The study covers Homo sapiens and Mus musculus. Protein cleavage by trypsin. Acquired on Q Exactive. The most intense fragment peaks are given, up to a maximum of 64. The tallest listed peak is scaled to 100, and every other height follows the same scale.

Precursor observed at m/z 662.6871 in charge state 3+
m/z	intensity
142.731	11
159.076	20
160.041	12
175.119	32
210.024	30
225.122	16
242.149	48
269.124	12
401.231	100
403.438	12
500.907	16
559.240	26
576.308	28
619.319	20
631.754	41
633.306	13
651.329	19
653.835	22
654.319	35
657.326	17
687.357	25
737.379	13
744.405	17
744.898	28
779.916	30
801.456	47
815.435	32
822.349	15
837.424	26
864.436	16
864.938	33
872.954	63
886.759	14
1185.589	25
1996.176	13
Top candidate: LQASNVTNKNDPKSINSR
Reliability: 0.90
Other contenders: nothing close
Modified residues: none
Elemental formula: C81H140N28O30
Theoretical neutral mass: 1985.0290 Da
Mass error: +5.3 ppm
Explained intensity: 53%
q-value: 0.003
From protein: RNA-binding protein Raly (RALY, Q9UKM9)
Position in protein: 5-22
Protein's organism: Homo sapiens
Residues whose order the peaks leave open: L1-Q2, S4-V6, T7-D11, P12-K13, S14-S17
Annotation: 175.12 is y1 | 576.31 is y5 | 801.46 is y7 | 401.23 is y7++ | 687.36 is y12++ | 837.42 is y15++ | 872.95 is y16++ | 242.15 is b2 | 1185.59 is b11 | 864.44 is y16-NH3++ | 225.12 is b2-NH3 | 633.31 is b12-NH3++ | 159.08 is int. AS | 864.94 is y16-NH3++ M+1